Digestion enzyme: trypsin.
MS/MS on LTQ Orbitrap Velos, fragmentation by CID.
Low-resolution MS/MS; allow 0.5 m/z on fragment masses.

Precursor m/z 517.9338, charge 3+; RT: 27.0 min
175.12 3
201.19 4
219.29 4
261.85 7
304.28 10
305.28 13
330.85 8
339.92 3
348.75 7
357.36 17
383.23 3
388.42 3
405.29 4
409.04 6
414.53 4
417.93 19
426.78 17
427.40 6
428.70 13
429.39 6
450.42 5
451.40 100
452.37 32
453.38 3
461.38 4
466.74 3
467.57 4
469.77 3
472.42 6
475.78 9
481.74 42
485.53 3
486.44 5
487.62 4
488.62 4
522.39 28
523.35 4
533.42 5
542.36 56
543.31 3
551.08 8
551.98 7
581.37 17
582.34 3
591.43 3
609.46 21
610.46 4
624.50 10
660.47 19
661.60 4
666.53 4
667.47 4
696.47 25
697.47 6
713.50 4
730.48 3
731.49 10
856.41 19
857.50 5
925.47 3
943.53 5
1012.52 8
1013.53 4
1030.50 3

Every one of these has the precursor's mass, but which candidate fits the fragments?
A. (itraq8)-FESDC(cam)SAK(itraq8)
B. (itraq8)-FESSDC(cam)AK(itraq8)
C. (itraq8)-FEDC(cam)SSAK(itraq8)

Option C. Number of matched b and y ions: 11 for A, 8 for B and 14 for C.

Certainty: very strong
Fragment annotation: 305.28 is y3²⁺ | 428.70 is b4²⁺ or y5²⁺ | 451.40 is y1 | 486.44 is y6²⁺ | 522.39 is y2 | 523.35 is y2 iso1 | 542.36 is b7-H2O²⁺ | 581.37 is b2 | 582.34 is b2 iso1 | 591.43 is y3-H2O | 609.46 is y3 | 610.46 is y3 iso1 | 696.47 is y4 or b3 | 856.41 is b4 or y5 | 925.47 is b5-H2O | 943.53 is b5 | 1012.52 is b6-H2O | 1013.53 is b6-H2O iso1 | 1030.50 is b6